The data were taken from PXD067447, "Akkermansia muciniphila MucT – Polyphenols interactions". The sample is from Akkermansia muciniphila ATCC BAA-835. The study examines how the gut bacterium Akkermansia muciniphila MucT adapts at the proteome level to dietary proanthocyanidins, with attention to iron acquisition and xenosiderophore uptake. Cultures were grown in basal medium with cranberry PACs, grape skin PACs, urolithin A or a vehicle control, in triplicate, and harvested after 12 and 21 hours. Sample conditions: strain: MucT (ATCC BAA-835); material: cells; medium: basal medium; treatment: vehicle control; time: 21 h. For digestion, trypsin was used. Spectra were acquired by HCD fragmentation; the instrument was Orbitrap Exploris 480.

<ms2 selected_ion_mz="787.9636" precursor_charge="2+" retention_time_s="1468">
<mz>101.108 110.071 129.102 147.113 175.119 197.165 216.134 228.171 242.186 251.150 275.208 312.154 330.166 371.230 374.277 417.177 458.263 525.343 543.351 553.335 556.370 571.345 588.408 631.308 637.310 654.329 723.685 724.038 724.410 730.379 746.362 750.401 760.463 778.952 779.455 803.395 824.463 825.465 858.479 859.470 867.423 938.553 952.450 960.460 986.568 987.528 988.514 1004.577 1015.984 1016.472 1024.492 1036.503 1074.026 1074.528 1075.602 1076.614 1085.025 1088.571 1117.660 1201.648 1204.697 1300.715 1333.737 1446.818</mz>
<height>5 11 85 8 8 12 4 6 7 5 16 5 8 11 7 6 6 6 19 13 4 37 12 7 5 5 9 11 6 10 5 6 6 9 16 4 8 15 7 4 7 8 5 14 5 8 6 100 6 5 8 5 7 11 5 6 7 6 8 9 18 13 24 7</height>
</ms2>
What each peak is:
1004.577 → y9
129.102 → y1-H2O
571.345 → b5
1333.737 → y12
543.351 → a5
1204.697 → y11
779.455 → precursor-NH3++
275.208 → y2
553.335 → b5-H2O
1300.715 → b12
588.408 → y5
371.230 → b3
778.952 → precursor-H2O++
1201.648 → b11
1117.660 → y10
147.113 → y1
330.166 → internal IES
631.308 → internal PFGDTI
374.277 → y3
1446.818 → y13
242.186 → b2
760.463 → y7
417.177 → internal PFGD
228.171 → internal VK
458.263 → b4
1088.571 → b10
312.154 → internal IES-H2O
986.568 → y9-H2O
101.108 → a1
Assignment: KIESLPFGDTIVKK
Probability correct: 99%
PTMs: none
Calculated mass: 1573.9079 Da
Intensity explained: 65%
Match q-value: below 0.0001
From protein: site-specific DNA-methyltransferase (cytosine-N(4)-specific) (Amuc_0325, B2UMV9)
Order taken from the database: P6-F7, G8-D9